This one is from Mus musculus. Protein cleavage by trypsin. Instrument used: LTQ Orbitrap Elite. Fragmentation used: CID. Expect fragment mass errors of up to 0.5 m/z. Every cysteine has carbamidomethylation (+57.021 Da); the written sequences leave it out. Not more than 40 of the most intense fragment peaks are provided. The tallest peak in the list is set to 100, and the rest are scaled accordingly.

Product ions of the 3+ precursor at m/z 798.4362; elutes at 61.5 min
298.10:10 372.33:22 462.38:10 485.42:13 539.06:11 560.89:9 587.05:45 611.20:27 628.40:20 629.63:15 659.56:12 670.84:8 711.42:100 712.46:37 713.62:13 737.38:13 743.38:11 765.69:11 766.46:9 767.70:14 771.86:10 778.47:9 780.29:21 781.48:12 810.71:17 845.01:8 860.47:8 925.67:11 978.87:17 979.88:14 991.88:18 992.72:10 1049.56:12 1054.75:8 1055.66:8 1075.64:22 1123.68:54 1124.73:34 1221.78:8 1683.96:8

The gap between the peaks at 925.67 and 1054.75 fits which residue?
Observed 129.08, residue mass 129.04, matched to glutamate (E).

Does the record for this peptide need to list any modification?
Yes. To report: phosphorylation on S10.

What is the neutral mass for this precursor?
2392.287 Da [(m/z − 1.00728) × 3].

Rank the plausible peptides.
IAIITQREES[Phospho]PPPAVPEIPKK [0.95]

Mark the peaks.
| m/z | ion |
|---|---|
| 711.42 | y6 |
| 1123.68 | b10-H3PO4 |
| 587.05 | y11++ |
| 712.46 | y6 iso1 |
| 1124.73 | b10-H3PO4 iso1 |
| 611.20 | b11-H3PO4++ or b10++ |
| 1075.64 | y10 |
| 372.33 | y3 |
| 628.40 | y16+++ |
| 991.88 | y17++ |
| 810.71 | y7 |
| 978.87 | y9 |
| 485.42 | y4 |
| 737.38 | y19+++ |
| 659.56 | b12-H3PO4++ |
| 743.38 | b14-H3PO4++ |
| 925.67 | b8 |
| 298.10 | b3 |
| 778.47 | b7-H2O |
| 1054.75 | b9 |
| 1221.78 | b10 |
| 670.84 | y12++ |

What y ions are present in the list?
y3, y4, y6, y7, y9, y10, y11, y12, y16, y17 and y19.

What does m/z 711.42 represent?
What appears at m/z 711.42 is y6, namely the last 6 residues (PEIPKK), charge 1+.

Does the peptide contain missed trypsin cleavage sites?
The peptide has 2, after R7 and K20.

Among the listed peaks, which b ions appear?
b3, b8, b9 and b10.